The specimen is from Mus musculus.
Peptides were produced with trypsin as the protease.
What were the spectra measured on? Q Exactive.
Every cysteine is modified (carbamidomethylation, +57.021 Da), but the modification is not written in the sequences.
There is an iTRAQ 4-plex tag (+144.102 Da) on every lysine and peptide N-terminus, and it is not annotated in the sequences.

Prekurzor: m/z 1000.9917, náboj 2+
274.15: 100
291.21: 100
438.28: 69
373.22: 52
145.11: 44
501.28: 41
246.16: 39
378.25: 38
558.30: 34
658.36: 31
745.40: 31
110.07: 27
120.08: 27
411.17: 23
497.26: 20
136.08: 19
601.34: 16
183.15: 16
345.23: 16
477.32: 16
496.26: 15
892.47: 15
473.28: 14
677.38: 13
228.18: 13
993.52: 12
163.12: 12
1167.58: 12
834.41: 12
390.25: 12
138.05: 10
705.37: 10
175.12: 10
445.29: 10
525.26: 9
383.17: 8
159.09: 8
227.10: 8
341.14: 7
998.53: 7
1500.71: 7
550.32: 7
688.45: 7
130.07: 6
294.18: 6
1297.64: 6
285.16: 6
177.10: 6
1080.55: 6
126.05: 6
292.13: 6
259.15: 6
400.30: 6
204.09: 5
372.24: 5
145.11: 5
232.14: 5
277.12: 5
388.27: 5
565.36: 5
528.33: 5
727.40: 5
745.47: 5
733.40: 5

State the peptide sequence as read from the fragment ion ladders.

The uncharged mass of the precursor at m/z 1000.9917 (2+) is 1999.969 Da.

Starting from water plus a proton (19.018), the y series reads from the C-terminus:
y1 291.21: +272.19 = K(+144.10)
y2 438.28: +147.07 = F
y3 601.34: +163.06 = Y
y4 658.36: +57.02 = G
y5 745.40: +87.04 = S
y6 892.47: +147.07 = F
y7 993.52: +101.05 = T
y8 1080.55: +87.03 = S
y9 1167.58: +87.03 = S
y 1500.71: +333.13 = a gap consistent with F + W, or M(+15.99) + W
Spacing between the final y ion and MH+: 500.27 = an open gap

b series from the N-terminal end, starting value H+ (1.007):
b1 274.15: +273.14 = E with the terminal +144.10
b2 373.22: +99.07 = V
b3 501.28: +128.06 = Q
b4 558.30: +57.02 = G
b5 705.37: +147.07 = F
b6 834.41: +129.04 = E

The spectrum is assigned to EVQGFESSTFSGYFK, calculated mass 1999.977 Da.

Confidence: almost certain, 99%
Ion assignments:
b1	274.15
y1	291.21
y2	438.28
b2	373.22
whole tag	145.11
b3	501.28
a1	246.16
b4	558.30
y4	658.36
y5	745.40
imm. F	120.08
y7++	497.26
imm. Y	136.08
y3	601.34
a2	345.23
y6	892.47
a3	473.28
a5	677.38
y7	993.52
y9	1167.58
b6	834.41
b5	705.37
y12	1500.71
int(VQG)	285.16
y8	1080.55
int(FSG)	292.13
int(FE)	277.12